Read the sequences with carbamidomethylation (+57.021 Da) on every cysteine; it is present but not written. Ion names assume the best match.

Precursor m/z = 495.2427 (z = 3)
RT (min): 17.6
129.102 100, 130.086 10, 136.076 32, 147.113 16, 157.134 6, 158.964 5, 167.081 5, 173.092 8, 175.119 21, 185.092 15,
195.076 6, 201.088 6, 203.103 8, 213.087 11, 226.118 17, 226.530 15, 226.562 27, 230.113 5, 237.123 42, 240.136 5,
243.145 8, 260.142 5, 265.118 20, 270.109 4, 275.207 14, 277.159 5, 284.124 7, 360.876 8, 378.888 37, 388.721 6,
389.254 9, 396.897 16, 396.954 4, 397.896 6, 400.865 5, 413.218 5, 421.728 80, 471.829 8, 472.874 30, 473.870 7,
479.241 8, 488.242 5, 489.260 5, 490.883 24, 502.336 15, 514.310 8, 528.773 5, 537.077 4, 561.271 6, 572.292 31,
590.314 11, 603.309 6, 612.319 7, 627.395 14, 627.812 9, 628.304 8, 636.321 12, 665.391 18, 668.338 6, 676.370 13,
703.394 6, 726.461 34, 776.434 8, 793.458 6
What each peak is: 175.119 y1; 488.242 y4; 421.728 y7^2+; 479.241 y8^2+; 528.773 y9^2+; 572.292 y10^2+; 636.321 y11^2+; 213.087 b2; 413.218 y7-NH3^2+; 627.812 y11-NH3^2+; 195.076 b2-H2O; 185.092 a2; 668.338 internal PTRPTD
Candidate: DPQSVDPTRPTDR (very strong)
Monoisotopic mass: 1482.7063 Da | Precursor mass error: -0.0 ppm | Share of listed intensity explained: 23% | Protein: Linoleate diol synthase (FOMPIDRAFT_99109, S8FQU7) | Stretches of unproven order: D1-P2, P7-R9, P10-D12
Another precursor seems to contribute: MKETAEQYLNKK (3+), giving 147.113 y1; 260.142 b2; 275.207 y2; 389.254 y3; 502.336 y4; 561.271 b5; 793.458 y6

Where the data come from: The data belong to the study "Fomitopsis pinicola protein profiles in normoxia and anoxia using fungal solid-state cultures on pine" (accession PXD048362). The analysed material came from Fomitopsis pinicola. Shotgun proteomics compared the brown-rot fungus Fomitopsis pinicola grown in solid-state culture on pine wood under normoxia (air) and anoxia (nitrogen). The aim was to characterise the molecular changes, including wood-degrading enzymes, induced by each atmosphere. Cleavage enzyme: trypsin. Instrument: Orbitrap Exploris 480.